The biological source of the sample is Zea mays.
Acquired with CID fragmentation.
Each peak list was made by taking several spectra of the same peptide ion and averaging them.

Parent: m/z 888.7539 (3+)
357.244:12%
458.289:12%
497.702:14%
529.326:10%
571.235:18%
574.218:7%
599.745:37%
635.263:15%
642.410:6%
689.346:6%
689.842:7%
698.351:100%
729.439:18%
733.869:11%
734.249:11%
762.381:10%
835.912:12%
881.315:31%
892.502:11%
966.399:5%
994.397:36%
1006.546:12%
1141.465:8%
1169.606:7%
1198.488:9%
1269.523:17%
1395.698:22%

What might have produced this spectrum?
VC(cam)QADC(cam)FLFGAPEYNYSIATPLK 99%

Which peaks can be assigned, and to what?
m/z 357.244: y3
m/z 458.289: y4
m/z 529.326: y5
m/z 574.218: b5
m/z 642.410: y6
m/z 689.346: y12-H2O(2+)
m/z 689.842: y12-NH3(2+)
m/z 698.351: y12(2+)
m/z 729.439: y7
m/z 733.869: y13(2+)
m/z 734.249: b6
m/z 762.381: y14(2+)
m/z 835.912: y15(2+)
m/z 881.315: b7
m/z 892.502: y8
m/z 966.399: a8
m/z 994.397: b8
m/z 1006.546: y9
m/z 1141.465: b9
m/z 1169.606: y10
m/z 1198.488: b10
m/z 1269.523: b11
m/z 1395.698: y12

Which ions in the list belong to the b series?
b5, b6, b7, b8, b9, b10 and b11.

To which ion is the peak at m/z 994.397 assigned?
You are looking at b8 at m/z 994.397, which corresponds to the first 8 residues (VCQADCFL), charge 1+.